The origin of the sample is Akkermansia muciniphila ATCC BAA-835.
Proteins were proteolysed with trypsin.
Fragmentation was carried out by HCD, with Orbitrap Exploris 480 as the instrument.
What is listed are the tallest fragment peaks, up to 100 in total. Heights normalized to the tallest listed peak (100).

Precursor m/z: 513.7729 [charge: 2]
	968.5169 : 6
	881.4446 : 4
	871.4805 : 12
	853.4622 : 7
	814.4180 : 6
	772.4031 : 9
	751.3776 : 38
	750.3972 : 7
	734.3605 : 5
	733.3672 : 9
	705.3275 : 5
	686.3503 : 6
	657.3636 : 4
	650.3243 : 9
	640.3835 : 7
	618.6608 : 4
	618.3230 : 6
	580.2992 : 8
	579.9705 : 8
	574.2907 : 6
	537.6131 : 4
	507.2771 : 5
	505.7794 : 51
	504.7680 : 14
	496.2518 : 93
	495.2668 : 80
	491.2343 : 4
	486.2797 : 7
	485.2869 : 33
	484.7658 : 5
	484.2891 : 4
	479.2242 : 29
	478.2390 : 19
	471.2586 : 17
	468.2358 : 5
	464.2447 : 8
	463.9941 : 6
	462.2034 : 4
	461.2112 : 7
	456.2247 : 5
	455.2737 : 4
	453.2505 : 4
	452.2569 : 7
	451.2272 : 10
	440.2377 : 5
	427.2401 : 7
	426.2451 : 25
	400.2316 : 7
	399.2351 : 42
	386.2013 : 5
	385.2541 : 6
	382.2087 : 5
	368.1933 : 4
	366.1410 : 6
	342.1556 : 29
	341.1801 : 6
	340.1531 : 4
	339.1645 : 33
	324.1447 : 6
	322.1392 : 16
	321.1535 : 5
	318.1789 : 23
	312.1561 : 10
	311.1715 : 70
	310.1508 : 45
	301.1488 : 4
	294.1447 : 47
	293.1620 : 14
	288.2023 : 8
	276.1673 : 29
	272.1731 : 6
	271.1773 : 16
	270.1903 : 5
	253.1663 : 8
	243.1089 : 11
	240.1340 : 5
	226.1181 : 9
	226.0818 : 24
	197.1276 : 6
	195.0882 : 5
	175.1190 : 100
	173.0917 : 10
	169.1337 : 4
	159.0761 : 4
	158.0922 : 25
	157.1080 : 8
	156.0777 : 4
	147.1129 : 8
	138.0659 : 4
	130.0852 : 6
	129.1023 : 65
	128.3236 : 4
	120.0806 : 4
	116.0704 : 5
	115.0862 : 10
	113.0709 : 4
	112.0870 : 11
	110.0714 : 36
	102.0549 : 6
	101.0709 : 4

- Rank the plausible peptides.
  - FKTMKDTR [0.98]

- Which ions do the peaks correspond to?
  m/z 175.1190: y1
m/z 650.3243: y5
m/z 440.2377: y7++
m/z 276.1673: b2
m/z 751.3776: b6
m/z 157.1080: y1-H2O
m/z 158.0922: y1-NH3
m/z 491.2343: b4-NH3
m/z 733.3672: b6-H2O
m/z 734.3605: b6-NH3
m/z 504.7680: precursor-H2O++
m/z 112.0870: imm R-NH3
m/z 120.0806: imm F

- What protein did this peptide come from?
  Sugar transferase (Amuc_2080, B2UPB8), residues 79 to 86.

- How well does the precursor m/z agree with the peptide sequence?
  We calculate m/z 513.7737, so the error is -1.5 ppm.

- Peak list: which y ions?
  y1, y5 and y7.